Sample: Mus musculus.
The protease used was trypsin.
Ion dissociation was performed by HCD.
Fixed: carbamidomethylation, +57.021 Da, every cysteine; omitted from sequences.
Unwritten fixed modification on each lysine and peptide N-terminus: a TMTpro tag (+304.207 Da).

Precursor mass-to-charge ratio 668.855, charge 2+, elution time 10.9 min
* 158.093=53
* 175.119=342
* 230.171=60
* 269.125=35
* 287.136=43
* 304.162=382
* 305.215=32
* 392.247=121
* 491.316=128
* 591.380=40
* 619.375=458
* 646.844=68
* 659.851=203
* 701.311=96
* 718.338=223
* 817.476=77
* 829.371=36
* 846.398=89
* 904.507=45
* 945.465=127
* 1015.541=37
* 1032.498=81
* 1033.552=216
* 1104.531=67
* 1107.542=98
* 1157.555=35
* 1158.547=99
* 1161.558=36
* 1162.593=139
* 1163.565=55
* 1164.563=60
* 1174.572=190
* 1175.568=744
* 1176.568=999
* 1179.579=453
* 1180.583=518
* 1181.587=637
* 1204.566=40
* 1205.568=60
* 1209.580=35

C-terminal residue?
Arginine (R).

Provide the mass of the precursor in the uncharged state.
1335.695 Da, obtained as 2 × (m/z − 1.00728).

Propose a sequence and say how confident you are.
SVQPTSEER (prob. 0.99)

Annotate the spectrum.
b_3 619.375 | y_2 304.162 | y_1 175.119 | y_6 718.338 | b_7 1033.552 | p-H2O²⁺ 659.851 | b_8 1162.593 | b_2 491.316 | y_8 945.465 | b_1 392.247 | y_6-NH3 701.311 | y_7 846.398 | b_5 817.476 | y_1-NH3 158.093 | b_6 904.507 | y_2-NH3 287.136 | a_3 591.380 | b_7-H2O 1015.541 | y_7-NH3 829.371 | intact tag 305.215

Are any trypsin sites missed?
None were missed.

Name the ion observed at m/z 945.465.
m/z 945.465: y_8, the last 8 residues (VQPTSEER), charge 1+.